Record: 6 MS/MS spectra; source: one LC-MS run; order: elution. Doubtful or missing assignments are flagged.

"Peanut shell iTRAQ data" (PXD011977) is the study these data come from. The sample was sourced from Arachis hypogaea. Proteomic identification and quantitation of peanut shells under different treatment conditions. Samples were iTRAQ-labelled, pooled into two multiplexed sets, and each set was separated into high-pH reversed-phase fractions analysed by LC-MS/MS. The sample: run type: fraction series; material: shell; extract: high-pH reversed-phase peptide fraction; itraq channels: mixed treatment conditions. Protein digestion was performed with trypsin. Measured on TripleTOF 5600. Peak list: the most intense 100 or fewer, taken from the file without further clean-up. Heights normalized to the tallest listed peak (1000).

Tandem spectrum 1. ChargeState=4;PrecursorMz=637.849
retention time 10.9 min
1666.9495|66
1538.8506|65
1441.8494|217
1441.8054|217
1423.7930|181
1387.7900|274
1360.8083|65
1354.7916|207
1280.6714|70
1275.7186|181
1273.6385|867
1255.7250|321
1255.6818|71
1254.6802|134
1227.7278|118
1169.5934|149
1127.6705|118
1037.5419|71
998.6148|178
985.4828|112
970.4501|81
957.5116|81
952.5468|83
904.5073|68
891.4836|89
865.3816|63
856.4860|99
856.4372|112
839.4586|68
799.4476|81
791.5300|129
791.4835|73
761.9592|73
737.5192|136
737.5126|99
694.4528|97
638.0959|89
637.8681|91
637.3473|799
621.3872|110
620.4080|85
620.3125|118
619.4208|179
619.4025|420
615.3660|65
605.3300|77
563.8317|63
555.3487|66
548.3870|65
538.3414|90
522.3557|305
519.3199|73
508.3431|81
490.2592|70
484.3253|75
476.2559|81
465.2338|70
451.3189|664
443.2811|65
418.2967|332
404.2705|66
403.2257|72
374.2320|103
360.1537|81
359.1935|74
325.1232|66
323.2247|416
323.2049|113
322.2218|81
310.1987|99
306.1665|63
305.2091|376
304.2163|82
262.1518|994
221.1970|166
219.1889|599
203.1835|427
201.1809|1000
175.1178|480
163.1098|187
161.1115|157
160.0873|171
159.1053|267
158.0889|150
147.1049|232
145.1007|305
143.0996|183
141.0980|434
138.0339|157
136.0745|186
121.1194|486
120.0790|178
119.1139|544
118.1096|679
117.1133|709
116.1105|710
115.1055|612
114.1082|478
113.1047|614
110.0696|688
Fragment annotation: none made
Assignment: unidentified

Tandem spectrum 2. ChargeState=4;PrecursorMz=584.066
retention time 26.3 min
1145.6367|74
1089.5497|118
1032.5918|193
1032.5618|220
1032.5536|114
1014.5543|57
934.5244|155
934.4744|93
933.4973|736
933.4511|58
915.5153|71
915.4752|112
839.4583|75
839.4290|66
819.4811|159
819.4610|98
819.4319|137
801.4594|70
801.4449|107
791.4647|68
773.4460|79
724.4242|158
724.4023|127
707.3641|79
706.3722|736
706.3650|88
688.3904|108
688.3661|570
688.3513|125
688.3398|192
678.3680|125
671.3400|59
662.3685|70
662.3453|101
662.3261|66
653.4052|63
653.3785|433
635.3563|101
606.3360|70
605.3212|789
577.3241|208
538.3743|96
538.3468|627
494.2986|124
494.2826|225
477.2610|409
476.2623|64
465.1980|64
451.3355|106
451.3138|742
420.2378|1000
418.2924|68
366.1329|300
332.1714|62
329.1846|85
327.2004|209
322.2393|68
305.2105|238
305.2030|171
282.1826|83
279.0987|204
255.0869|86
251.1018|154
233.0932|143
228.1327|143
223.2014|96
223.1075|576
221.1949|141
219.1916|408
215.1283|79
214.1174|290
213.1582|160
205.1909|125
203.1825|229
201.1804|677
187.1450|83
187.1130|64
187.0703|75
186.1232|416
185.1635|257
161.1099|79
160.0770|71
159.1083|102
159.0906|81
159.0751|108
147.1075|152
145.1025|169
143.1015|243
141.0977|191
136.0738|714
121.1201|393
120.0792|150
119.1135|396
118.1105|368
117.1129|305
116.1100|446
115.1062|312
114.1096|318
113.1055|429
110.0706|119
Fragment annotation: none made
Assignment: unknown

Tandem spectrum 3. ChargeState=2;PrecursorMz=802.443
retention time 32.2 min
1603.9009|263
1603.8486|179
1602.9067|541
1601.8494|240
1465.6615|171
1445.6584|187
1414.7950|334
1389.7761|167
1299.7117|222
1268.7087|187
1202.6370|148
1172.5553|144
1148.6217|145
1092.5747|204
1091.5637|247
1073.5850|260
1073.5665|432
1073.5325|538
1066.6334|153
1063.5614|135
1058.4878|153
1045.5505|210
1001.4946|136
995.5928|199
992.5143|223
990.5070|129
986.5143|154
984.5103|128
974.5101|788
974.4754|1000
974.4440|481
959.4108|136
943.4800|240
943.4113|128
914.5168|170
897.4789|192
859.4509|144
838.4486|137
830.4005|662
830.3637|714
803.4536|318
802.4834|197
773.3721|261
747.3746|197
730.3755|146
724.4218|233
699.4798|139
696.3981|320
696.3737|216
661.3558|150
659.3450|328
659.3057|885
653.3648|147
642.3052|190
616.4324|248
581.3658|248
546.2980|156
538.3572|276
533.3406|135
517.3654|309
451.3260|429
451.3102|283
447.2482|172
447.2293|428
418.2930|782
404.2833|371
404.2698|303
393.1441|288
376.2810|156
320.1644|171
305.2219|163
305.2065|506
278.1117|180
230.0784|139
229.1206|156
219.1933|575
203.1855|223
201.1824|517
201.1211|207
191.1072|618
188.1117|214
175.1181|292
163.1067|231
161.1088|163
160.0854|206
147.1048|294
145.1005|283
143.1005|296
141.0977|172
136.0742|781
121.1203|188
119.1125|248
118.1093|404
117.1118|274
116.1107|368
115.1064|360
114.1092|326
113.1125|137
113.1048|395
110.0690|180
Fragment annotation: none made
Assignment: no reliable match

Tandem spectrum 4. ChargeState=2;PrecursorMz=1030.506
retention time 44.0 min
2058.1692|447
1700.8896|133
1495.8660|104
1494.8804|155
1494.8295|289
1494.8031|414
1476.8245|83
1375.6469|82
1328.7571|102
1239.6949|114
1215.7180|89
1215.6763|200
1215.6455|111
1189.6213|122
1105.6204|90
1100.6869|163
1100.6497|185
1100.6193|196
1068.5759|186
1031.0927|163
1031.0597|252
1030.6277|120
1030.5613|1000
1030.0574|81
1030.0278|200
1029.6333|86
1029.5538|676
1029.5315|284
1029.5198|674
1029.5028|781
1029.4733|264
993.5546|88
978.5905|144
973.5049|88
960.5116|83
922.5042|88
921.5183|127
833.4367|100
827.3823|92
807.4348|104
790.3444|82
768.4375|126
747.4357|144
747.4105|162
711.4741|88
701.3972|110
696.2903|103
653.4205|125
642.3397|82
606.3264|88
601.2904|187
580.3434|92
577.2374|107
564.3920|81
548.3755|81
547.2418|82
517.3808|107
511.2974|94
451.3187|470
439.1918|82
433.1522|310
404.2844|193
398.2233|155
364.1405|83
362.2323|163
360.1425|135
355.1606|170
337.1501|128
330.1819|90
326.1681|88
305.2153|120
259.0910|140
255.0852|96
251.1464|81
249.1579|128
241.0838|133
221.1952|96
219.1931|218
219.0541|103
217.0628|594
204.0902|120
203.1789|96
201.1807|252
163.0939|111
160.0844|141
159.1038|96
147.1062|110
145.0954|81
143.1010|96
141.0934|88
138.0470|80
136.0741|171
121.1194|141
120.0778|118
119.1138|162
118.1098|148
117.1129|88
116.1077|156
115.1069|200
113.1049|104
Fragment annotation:
y1: 451.3187
tag reporter: 115.1069
y6: 1100.6193
immonium Y: 136.0741
tag reporter: 119.1138
tag reporter: 116.1077
tag reporter: 118.1098
tag reporter: 121.1194
b2: 259.0910
b3: 360.1425
b2-H2O: 241.0838
y12: 1700.8896
y7: 1215.6455
tag reporter: 113.1049
y8: 1328.7571
b8-H2O: 827.3823
tag reporter: 117.1129
y3: 711.4741
y2: 564.3920
Assignment: (ac)-SETPSSTIDPYEFLK(itraq8) (confidence 0.80); alternatively other (confidence 0.20)

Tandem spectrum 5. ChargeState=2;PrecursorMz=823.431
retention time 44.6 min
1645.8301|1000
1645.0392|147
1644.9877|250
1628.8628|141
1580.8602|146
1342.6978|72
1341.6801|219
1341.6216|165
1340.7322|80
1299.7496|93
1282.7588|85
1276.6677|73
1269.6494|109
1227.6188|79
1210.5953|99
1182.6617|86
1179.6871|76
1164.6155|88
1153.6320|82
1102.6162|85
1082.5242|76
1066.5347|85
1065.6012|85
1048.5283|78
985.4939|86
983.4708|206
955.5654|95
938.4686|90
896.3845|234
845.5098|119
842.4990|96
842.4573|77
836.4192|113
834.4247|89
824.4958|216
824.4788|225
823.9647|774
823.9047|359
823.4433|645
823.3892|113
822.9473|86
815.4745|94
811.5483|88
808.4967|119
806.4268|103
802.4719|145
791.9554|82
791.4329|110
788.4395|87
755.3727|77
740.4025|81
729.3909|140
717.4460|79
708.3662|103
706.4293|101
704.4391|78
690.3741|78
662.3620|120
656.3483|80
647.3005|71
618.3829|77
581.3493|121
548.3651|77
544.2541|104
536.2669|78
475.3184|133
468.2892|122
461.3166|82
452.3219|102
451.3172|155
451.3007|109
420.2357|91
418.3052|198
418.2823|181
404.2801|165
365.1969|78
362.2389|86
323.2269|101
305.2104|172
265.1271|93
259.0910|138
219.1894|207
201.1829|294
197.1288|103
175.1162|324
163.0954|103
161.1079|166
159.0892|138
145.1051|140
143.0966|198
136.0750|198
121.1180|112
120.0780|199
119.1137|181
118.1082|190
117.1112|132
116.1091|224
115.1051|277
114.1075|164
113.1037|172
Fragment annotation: none made
Assignment: no confident match

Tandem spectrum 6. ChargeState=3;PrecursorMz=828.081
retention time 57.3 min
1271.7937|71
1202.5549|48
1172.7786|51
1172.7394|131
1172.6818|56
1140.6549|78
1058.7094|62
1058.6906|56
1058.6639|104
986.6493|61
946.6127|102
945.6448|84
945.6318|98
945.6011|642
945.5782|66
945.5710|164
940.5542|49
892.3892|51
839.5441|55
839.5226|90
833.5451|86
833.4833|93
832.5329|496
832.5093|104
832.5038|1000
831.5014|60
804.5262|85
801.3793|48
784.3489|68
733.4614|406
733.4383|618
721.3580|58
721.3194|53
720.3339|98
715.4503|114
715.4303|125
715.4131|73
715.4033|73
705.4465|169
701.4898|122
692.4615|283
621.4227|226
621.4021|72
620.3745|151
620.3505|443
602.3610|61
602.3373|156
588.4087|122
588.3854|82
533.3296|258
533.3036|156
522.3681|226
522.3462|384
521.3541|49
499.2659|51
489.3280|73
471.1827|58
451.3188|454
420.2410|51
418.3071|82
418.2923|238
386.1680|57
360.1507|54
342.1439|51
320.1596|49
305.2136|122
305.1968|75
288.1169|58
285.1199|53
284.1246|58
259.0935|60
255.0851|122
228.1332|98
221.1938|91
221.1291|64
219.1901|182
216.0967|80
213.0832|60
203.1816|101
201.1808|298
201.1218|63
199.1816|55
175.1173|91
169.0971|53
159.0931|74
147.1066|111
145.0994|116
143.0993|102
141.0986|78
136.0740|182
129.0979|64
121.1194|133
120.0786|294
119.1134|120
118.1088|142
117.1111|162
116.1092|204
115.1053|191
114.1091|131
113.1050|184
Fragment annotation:
b1: 418.2923
tag reporter: 116.1092
tag reporter: 115.1053
tag reporter: 113.1050
immonium Y: 136.0740
tag reporter: 117.1111
tag reporter: 118.1088
tag reporter: 121.1194
tag reporter: 114.1091
whole tag: 305.2136
b4: 701.4898
b3: 588.4087
tag reporter: 119.1134
y6: 720.3339
y1: 175.1173
b2: 489.3280
y8: 892.3892
y12: 1202.5549
Assignment: (itraq8)-LAVLVADYMGGPVGDPESMTR (confidence 0.35); alternatively other (confidence 0.65)
Likely interfering peptide: (itraq8)-LDSLVIIGGVTSNTDAAQLAETFAVAK(itraq8) [z=4] - y1 451.3188, y3 621.4227, y4 692.4615, b4 733.4383, b5 832.5093, y8 1140.6549, b10 1271.7937